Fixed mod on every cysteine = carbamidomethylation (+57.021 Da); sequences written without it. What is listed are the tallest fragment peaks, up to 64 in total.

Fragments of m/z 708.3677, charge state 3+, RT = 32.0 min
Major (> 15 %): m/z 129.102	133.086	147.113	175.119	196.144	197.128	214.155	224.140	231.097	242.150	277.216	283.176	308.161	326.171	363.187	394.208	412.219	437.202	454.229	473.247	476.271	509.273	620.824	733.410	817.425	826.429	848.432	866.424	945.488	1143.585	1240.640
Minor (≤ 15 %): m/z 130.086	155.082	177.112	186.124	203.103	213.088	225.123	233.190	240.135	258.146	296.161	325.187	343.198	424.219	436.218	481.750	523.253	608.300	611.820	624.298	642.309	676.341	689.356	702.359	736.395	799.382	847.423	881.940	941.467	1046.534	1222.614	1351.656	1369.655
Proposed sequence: QLTEPGKEPPTPDKEISEK
Probability correct: 99%
Modifications: none
Elemental formula: C92H151N23O34
Calculated mass: 2122.0794 Da
Taxon: Homo sapiens
Neutral mass: 2122.081 Da
Fragment assignments: {"147.113": "y1", "363.187": "y3", "476.271": "y4", "733.410": "y6", "848.432": "y7", "945.488": "y8", "473.247": "y8²⁺", "1046.534": "y9", "1143.585": "y10", "1240.640": "y11", "620.824": "y11²⁺", "826.429": "y15²⁺", "941.467": "y17²⁺", "242.150": "b2", "343.198": "b3", "129.102": "y1-H2O", "130.086": "y1-NH3", "258.146": "y2-H2O", "611.820": "y11-H2O²⁺", "676.341": "y12-H2O²⁺", "817.425": "y15-H2O²⁺", "881.940": "y16-H2O²⁺", "224.140": "b2-H2O", "225.123": "b2-NH3", "325.187": "b3-H2O", "326.171": "b3-NH3", "454.229": "b4-H2O", "608.300": "b6-H2O", "736.395": "b7-H2O", "866.424": "b8-NH3", "481.750": "b9-H2O²⁺", "214.155": "a2", "702.359": "parent-H2O³⁺", "155.082": "int. PG", "186.124": "int. GK", "203.103": "int. TE-CO", "213.088": "int. PD", "231.097": "int. TE", "283.176": "int. PGK", "296.161": "int. PPT", "412.219": "int. EPGK", "509.273": "int. PGKEP"}

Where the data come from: The sample was sourced from Homo sapiens. The sample: clinical group: histologically normal; time: adult; material: B cells; extract: basic reversed-phase peptide fractionation; method: basic reversed-phase fractionation, LTQ Orbitrap Elite; fraction: 15. Tandem mass spectra were obtained by HCD.